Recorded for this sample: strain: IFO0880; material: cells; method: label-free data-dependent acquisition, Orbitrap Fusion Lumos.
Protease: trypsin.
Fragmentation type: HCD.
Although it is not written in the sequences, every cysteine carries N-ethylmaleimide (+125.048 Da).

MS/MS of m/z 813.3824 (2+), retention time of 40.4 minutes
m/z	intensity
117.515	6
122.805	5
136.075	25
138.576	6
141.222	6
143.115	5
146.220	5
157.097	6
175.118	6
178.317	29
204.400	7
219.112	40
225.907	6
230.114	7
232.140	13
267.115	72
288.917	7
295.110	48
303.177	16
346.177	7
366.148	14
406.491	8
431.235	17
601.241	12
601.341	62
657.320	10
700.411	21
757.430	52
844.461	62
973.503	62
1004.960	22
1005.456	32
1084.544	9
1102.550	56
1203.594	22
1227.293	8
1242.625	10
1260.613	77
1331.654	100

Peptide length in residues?
16 residues in total.

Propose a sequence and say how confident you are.
#1 YMAGTEESGVGLQAGR - 99%

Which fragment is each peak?
136.075: imm. Y | 157.097: internal GV | 175.118: y(1) | 230.114: internal AGT | 232.140: y(2) | 267.115: a(2) | 295.110: b(2) | 303.177: y(3) | 366.148: b(3) | 431.235: y(4) | 601.341: y(6) | 657.320: y(14)-H2O++ | 700.411: y(7) | 757.430: y(8) | 844.461: y(9) | 973.503: y(10) | 1084.544: y(11)-H2O | 1102.550: y(11) | 1203.594: y(12) | 1260.613: y(13) | 1331.654: y(14)

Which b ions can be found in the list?
b2 and b3.

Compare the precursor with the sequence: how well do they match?
Calculation gives m/z 813.3830, hence an error of -0.8 ppm.